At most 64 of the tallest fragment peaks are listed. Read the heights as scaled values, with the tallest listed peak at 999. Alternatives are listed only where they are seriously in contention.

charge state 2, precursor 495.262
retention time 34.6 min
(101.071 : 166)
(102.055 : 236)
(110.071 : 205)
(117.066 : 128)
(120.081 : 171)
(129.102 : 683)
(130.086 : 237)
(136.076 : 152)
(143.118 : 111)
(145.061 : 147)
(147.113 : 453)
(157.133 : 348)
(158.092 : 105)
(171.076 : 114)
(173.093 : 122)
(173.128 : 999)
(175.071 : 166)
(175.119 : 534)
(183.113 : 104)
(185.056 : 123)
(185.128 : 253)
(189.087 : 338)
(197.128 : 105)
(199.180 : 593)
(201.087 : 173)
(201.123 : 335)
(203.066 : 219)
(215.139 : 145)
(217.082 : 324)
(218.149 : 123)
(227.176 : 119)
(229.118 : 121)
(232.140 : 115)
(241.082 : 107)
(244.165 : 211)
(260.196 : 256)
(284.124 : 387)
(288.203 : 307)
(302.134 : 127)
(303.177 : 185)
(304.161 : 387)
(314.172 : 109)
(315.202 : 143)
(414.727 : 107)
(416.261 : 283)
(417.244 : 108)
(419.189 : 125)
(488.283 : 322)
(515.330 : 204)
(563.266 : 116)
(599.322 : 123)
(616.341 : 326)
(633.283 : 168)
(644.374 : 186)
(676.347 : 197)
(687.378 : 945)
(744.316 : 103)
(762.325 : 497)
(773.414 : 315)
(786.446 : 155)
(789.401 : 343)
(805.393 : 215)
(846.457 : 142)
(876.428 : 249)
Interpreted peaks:
- 147.113: y1
- 218.149: y2
- 563.266: y5
- 676.347: y6
- 805.393: y7
- 876.428: y8
- 185.128: b2
- 314.172: b3
- 129.102: y1-18
- 130.086: y1-17
- 201.123: y2-17
- 157.133: a2
- 102.055: E immonium
Possible sequences: {"IAELDTEAK": 0.95}
PTMs: none; Formula: C42H72N10O17; Bonds covered: 6 of 8; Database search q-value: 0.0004; Measured neutral mass: 988.509 Da

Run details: Species of origin: Homo sapiens. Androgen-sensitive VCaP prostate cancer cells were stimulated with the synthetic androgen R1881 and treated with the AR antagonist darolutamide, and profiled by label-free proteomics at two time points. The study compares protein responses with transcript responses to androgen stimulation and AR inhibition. Experimental condition: strain: VCaP; material: prostate cancer cell line. Digested with trypsin. MS instrument: Q Exactive Plus | fragmentation: HCD.